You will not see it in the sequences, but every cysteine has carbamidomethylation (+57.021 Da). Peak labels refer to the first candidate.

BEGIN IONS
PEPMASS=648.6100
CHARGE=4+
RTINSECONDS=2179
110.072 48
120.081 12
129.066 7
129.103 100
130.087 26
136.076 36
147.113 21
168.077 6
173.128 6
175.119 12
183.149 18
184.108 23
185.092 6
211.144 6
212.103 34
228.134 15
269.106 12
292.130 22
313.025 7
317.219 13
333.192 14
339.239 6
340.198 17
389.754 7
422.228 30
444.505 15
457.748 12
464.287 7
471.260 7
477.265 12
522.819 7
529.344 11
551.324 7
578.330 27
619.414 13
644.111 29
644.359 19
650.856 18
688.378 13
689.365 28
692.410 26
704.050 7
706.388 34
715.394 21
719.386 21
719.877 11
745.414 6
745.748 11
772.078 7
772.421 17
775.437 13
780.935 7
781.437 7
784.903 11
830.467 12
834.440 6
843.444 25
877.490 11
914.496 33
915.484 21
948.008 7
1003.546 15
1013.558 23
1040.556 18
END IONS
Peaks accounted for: {"y1 +K": 147.113, "y3 +GL": 317.219, "y4 +F": 464.287, "y5 +N": 578.330, "y6 +Q": 706.388, "y7 +H": 843.444, "y7 2+": 422.228, "y8 +A": 914.496, "y8 2+": 457.748, "y9 +V": 1013.558, "y12 2+ +SSI": 650.856, "y13 2+ +H": 719.386, "y14 2+ +M": 784.903, "y15 2+ +V": 834.440, "y20 3+": 745.414, "b4 2+": 228.134, "y1-H2O": 129.103, "y1-NH3": 130.087, "y6-NH3": 689.365, "y18-H2O 2+": 1003.546, "b2-H2O": 212.103, "b3-H2O": 340.198, "b5-NH3": 551.324, "b14-H2O 2+": 780.935, "b14-NH3 2+": 781.437, "b15-H2O 2+": 830.467, "prec-H2O 4+": 644.111, "prec-NH3 4+": 644.359, "internal-PL-CO": 183.149, "internal-PL": 211.144, "internal-MH": 269.106, "internal-KPL": 339.239, "H immonium": 110.072, "F immonium": 120.081, "y20 3+ 13C": 745.748}
Top candidate: QTKPLKVQ(deam)VMHSSIVAHQNFGLK 0.50; or QTKPLKVQVMHSSIVAHQNFGLK isolated at M+1 0.35; or Q(deam)TKPLKVQVMHSSIVAHQNFGLK 0.15
Protein match: E3 ubiquitin-protein ligase UBR2 (UBR2, Q8IWV8)
Organism: Homo sapiens
Neutral mass: 2590.411 Da

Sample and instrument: The sample derives from Homo sapiens. Enzyme used for proteolysis: trypsin. Ions fragmented via HCD.